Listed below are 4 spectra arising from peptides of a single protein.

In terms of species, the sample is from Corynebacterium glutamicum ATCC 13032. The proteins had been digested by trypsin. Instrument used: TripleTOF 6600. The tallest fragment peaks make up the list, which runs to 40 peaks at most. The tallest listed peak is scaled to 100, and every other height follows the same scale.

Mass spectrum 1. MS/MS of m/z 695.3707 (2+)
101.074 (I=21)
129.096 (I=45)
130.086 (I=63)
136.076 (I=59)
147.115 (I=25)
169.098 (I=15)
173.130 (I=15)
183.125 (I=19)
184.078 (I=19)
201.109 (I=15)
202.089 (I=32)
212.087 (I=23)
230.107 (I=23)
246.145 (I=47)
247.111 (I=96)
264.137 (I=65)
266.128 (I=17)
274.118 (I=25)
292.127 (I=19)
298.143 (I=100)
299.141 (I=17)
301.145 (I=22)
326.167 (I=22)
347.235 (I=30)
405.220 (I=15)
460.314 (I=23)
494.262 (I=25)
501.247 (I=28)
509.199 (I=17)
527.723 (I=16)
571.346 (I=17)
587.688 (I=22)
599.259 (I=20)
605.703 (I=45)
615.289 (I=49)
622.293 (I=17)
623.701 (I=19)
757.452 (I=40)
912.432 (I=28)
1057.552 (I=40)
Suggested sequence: QYLNNPAEITVK (confident, 99%)
Peak assignments:
101.074 (I=21) (a(1))
129.096 (I=45) (?)
130.086 (I=63) (y(1)-17)
136.076 (I=59) (Y immonium)
147.115 (I=25) (y(1))
169.098 (I=15) (?)
173.130 (I=15) (?)
183.125 (I=19) (?)
184.078 (I=19) (?)
201.109 (I=15) (?)
202.089 (I=32) (?)
212.087 (I=23) (?)
230.107 (I=23) (?)
246.145 (I=47) (?)
247.111 (I=96) (?)
264.137 (I=65) (a(2))
266.128 (I=17) (?)
274.118 (I=25) (b(2)-18)
292.127 (I=19) (b(2))
298.143 (I=100) (internal PAE)
299.141 (I=17) (?)
301.145 (I=22) (?)
326.167 (I=22) (?)
347.235 (I=30) (y(3))
405.220 (I=15) (b(3))
460.314 (I=23) (y(4))
494.262 (I=25) (?)
501.247 (I=28) (b(4)-18)
509.199 (I=17) (?)
527.723 (I=16) (?)
571.346 (I=17) (y(5)-18)
587.688 (I=22) (?)
599.259 (I=20) (?)
605.703 (I=45) (?)
615.289 (I=49) (b(5)-18)
622.293 (I=17) (?)
623.701 (I=19) (?)
757.452 (I=40) (y(7))
912.432 (I=28) (b(8)-18)
1057.552 (I=40) (?)

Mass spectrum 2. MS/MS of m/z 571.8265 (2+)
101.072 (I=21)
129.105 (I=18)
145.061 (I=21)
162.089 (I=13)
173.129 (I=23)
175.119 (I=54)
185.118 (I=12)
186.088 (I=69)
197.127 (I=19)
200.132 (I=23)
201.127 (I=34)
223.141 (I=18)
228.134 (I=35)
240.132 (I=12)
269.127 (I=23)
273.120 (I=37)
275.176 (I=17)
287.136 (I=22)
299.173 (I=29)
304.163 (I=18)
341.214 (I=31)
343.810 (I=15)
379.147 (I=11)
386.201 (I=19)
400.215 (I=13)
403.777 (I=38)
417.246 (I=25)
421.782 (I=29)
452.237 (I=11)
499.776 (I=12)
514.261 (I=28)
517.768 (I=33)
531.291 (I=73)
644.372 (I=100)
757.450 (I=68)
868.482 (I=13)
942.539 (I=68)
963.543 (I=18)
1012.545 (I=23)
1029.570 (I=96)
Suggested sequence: ISGQLINIER (confident, 99%)
Peak assignments:
101.072 (I=21) (Q immonium)
129.105 (I=18) (?)
145.061 (I=21) (internal SG)
162.089 (I=13) (?)
173.129 (I=23) (a(2))
175.119 (I=54) (y(1))
185.118 (I=12) (?)
186.088 (I=69) (internal GQ)
197.127 (I=19) (?)
200.132 (I=23) (?)
201.127 (I=34) (b(2))
223.141 (I=18) (?)
228.134 (I=35) (internal IN)
240.132 (I=12) (b(3)-18)
269.127 (I=23) (?)
273.120 (I=37) (internal SGQ)
275.176 (I=17) (?)
287.136 (I=22) (y(2)-17)
299.173 (I=29) (internal GQL)
304.163 (I=18) (y(2))
341.214 (I=31) (?)
343.810 (I=15) (?)
379.147 (I=11) (?)
386.201 (I=19) (b(4))
400.215 (I=13) (y(3)-17)
403.777 (I=38) (?)
417.246 (I=25) (y(3))
421.782 (I=29) (?)
452.237 (I=11) (?)
499.776 (I=12) (?)
514.261 (I=28) (y(4)-17)
517.768 (I=33) (?)
531.291 (I=73) (y(4))
644.372 (I=100) (y(5))
757.450 (I=68) (y(6))
868.482 (I=13) (y(7)-17)
942.539 (I=68) (y(8))
963.543 (I=18) (?)
1012.545 (I=23) (y(9)-17)
1029.570 (I=96) (y(9))

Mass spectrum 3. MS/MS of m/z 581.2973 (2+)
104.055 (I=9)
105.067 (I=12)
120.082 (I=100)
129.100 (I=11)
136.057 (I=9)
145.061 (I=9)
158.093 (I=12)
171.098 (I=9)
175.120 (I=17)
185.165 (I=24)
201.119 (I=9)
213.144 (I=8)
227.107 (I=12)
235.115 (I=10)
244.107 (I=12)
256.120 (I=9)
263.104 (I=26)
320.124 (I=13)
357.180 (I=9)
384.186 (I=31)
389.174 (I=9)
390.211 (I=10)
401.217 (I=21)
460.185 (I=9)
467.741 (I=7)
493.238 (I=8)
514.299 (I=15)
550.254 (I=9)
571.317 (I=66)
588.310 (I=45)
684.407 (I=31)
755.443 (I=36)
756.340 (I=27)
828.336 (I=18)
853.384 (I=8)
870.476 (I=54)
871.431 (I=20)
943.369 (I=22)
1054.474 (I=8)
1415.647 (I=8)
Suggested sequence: SGFDALGLPER (confident, 99%)
Peak assignments:
104.055 (I=9) (?)
105.067 (I=12) (?)
120.082 (I=100) (F immonium)
129.100 (I=11) (?)
136.057 (I=9) (?)
145.061 (I=9) (b(2))
158.093 (I=12) (y(1)-17)
171.098 (I=9) (?)
175.120 (I=17) (y(1))
185.165 (I=24) (?)
201.119 (I=9) (?)
213.144 (I=8) (?)
227.107 (I=12) (?)
235.115 (I=10) (?)
244.107 (I=12) (?)
256.120 (I=9) (?)
263.104 (I=26) (internal FD)
320.124 (I=13) (internal GFD)
357.180 (I=9) (internal DALG)
384.186 (I=31) (y(3)-17)
389.174 (I=9) (?)
390.211 (I=10) (?)
401.217 (I=21) (y(3))
460.185 (I=9) (b(5)-18)
467.741 (I=7) (?)
493.238 (I=8) (?)
514.299 (I=15) (y(4))
550.254 (I=9) (?)
571.317 (I=66) (y(5))
588.310 (I=45) (?)
684.407 (I=31) (y(6))
755.443 (I=36) (y(7))
756.340 (I=27) (?)
828.336 (I=18) (?)
853.384 (I=8) (?)
870.476 (I=54) (y(8))
871.431 (I=20) (?)
943.369 (I=22) (?)
1054.474 (I=8) (?)
1415.647 (I=8) (?)

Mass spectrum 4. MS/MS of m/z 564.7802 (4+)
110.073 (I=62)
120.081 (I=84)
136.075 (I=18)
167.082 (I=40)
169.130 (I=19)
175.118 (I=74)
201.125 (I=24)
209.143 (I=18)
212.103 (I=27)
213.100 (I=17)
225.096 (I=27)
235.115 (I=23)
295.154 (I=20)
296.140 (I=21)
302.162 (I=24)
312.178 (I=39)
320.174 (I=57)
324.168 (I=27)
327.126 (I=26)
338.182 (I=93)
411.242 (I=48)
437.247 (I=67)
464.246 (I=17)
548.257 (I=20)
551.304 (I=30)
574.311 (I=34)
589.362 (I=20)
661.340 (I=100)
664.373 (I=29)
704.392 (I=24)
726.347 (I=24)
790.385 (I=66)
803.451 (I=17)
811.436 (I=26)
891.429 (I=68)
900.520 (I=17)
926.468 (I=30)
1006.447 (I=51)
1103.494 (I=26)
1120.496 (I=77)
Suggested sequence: ISHVLNFDIPNDTESYVHR (confident, 99%)
Peak assignments:
110.073 (I=62) (H immonium)
120.081 (I=84) (F immonium)
136.075 (I=18) (Y immonium)
167.082 (I=40) (?)
169.130 (I=19) (?)
175.118 (I=74) (y(1))
201.125 (I=24) (b(2))
209.143 (I=18) (?)
212.103 (I=27) (internal PN)
213.100 (I=17) (?)
225.096 (I=27) (internal SH)
235.115 (I=23) (?)
295.154 (I=20) (y(2)-17)
296.140 (I=21) (?)
302.162 (I=24) (?)
312.178 (I=39) (y(2))
320.174 (I=57) (b(3)-18)
324.168 (I=27) (?)
327.126 (I=26) (internal PND)
338.182 (I=93) (b(3))
411.242 (I=48) (y(3))
437.247 (I=67) (b(4))
464.246 (I=17) (?)
548.257 (I=20) (?)
551.304 (I=30) (?)
574.311 (I=34) (y(4))
589.362 (I=20) (?)
661.340 (I=100) (y(5))
664.373 (I=29) (b(6))
704.392 (I=24) (?)
726.347 (I=24) (?)
790.385 (I=66) (y(6))
803.451 (I=17) (?)
811.436 (I=26) (b(7))
891.429 (I=68) (y(7))
900.520 (I=17) (?)
926.468 (I=30) (b(8))
1006.447 (I=51) (y(8))
1103.494 (I=26) (y(9)-17)
1120.496 (I=77) (y(9))

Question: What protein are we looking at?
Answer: ATP-dependent RNA helicase DeaD (deaD, Q8NR96).

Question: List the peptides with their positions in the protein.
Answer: SGFDALGLPER (102-112), QYLNNPAEITVK (296-307), ISHVLNFDIPNDTESYVHR (410-428), ISGQLINIER (644-653).

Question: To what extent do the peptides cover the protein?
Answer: Out of 732 residues, 52; that is 7%.